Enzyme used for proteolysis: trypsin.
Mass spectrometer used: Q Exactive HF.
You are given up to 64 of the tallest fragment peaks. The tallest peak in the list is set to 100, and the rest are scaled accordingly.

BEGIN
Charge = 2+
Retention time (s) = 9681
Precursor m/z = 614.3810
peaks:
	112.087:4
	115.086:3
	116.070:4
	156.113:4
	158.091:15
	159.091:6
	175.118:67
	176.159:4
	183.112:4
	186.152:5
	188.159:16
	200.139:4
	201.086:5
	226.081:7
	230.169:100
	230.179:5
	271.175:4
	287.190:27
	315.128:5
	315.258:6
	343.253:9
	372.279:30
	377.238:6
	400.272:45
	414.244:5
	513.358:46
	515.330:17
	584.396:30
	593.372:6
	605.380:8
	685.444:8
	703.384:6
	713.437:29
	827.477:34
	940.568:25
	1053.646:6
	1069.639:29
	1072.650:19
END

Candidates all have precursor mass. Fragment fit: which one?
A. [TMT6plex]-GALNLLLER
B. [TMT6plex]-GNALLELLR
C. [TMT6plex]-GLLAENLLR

Select C ([TMT6plex]-GLLAENLLR).

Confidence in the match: confident, 99%
Interpreted peaks:
mz,ion
175.118,y1+
515.330,y4+
287.190,b1+
400.272,b2+
513.358,b3+
584.396,b4+
713.437,b5+
827.477,b6+
940.568,b7+
1053.646,b8+
158.091,y1-NH3+
271.175,y2-NH3+
372.279,a2+
685.444,a5+
605.380,p-H2O++
201.086,int AE
315.128,int AEN
112.087,Imm-R-NH3
230.169,tag ion